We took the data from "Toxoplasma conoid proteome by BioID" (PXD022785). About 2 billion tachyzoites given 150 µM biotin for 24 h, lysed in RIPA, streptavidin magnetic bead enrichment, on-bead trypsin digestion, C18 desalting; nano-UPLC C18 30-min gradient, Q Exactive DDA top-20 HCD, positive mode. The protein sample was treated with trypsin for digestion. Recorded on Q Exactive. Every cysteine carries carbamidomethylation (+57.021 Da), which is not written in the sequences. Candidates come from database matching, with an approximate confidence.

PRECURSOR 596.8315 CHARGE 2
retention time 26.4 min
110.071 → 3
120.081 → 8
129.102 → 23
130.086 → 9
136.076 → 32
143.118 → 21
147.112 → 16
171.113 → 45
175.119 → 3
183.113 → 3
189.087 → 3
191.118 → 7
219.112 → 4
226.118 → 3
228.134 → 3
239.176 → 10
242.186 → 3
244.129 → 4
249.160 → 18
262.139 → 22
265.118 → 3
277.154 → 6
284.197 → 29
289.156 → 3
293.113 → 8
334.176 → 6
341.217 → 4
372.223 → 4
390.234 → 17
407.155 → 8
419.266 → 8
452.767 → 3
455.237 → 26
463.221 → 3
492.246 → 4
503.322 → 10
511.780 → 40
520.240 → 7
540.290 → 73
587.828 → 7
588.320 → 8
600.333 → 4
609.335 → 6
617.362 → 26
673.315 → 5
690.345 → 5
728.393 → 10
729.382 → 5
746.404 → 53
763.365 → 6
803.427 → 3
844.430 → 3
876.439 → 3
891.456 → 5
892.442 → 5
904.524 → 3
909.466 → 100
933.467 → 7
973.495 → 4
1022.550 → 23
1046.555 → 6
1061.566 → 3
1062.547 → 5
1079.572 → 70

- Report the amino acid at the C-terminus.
  Lysine, K.

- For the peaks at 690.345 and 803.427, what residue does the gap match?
  It works out to 113.082, which fits leucine or isoleucine (L/I) (residue mass 113.084).

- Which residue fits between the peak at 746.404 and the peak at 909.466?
  A residue mass of 163.063, that of tyrosine (Y), matches the observed gap of 163.062.

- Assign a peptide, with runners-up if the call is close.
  {"IGLYENLKDK": "99%"}

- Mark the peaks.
  129.102: y1-H2O, 130.086: y1-NH3, 136.076: imm(Y), 143.118: a2, 147.112: y1, 171.113: b2, 228.134: internal NL, 242.186: internal LK, 244.129: y2-H2O, 249.160: internal LY-CO, 262.139: y2, 265.118: internal YE-CO, 277.154: internal LY, 284.197: b3, 293.113: internal YE, 334.176: internal GLY, 372.223: y3-H2O, 390.234: y3, 407.155: internal YEN, 455.237: y7++, 463.221: internal GLYE, 503.322: y4, 511.780: y8++, 520.240: internal LYEN, 540.290: y9++, 587.828: precursor-H2O++, 588.320: precursor-NH3++, 600.333: y5-NH3, 617.362: y5, 673.315: b6-NH3, 690.345: b6, 728.393: y6-H2O, 729.382: y6-NH3, 746.404: y6, 803.427: b7, 891.456: y7-H2O, 892.442: y7-NH3, 909.466: y7, 1022.550: y8, 1046.555: b9, 1061.566: y9-H2O, 1062.547: y9-NH3, 1079.572: y9

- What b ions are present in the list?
  b2, b3, b6, b7 and b9.

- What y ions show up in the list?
  y1, y2, y3, y4, y5, y6, y7, y8 and y9.

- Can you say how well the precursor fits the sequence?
  The calculated m/z comes out at 596.8322, for an error of -1.2 ppm.